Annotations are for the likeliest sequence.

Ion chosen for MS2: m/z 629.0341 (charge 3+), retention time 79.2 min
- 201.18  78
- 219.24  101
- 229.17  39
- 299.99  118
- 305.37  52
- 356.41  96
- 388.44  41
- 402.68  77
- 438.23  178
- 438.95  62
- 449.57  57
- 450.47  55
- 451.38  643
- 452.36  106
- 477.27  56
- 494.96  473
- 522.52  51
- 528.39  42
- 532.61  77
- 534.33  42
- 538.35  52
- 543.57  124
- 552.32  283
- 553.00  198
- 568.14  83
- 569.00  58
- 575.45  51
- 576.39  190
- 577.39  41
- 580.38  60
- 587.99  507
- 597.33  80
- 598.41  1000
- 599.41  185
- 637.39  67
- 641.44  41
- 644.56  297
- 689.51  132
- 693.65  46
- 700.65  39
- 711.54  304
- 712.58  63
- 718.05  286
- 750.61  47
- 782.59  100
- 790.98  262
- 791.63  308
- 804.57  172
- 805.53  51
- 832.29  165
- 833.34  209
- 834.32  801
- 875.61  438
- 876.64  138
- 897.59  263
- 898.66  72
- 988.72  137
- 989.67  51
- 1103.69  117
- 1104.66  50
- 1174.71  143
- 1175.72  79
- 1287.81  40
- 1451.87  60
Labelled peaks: 451.38 (y1); 598.41 (y2); 299.99 (y2 2+); 711.54 (y3); 356.41 (y3 2+); 782.59 (y4); 897.59 (y5); 477.27 (b2); 576.39 (b3); 689.51 (b4); 804.57 (b5); 875.61 (b6); 438.23 (b6 2+); 988.72 (b7); 494.96 (b7 2+); 1103.69 (b8); 552.32 (b8 2+); 1174.71 (b9); 587.99 (b9 2+); 1287.81 (b10); 644.56 (b10 2+); 718.05 (b11 2+); 580.38 (y2-H2O); 543.57 (b8-H2O 2+); 452.36 (y1 13C); 577.39 (b3 13C); 599.41 (y2 13C); 712.58 (y3 13C); 805.53 (b5 13C); 876.64 (b6 13C); 898.66 (y5 13C); 989.67 (b7 13C); 1104.66 (b8 13C); 1175.72 (b9 13C)
Plausible peptides:
1. [+304.2054]-TAVLDAIDALM[+15.9949]K[+304.2054] - 99%
Mods: an iTRAQ 8-plex tag on the N-terminus, oxidation on M11 and an iTRAQ 8-plex tag on K12 | Precursor mass error: -2.5 ppm | Matched intensity: 68% | Bond coverage: 10 of 11 | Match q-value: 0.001 | Observed mass: 1884.080 Da | Order not fixed by the main ion series: T1-A2

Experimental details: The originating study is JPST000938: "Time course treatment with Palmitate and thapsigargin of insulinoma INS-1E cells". Origin (species): Rattus rattus. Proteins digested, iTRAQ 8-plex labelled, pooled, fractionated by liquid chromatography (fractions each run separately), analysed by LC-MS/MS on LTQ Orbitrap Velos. Sample conditions: material: INS-1E insulinoma cells; strain: INS-1E. Proteolysis: trypsin. Setup: LTQ Orbitrap Velos, CID. Expect fragment mass errors of up to 0.5 m/z.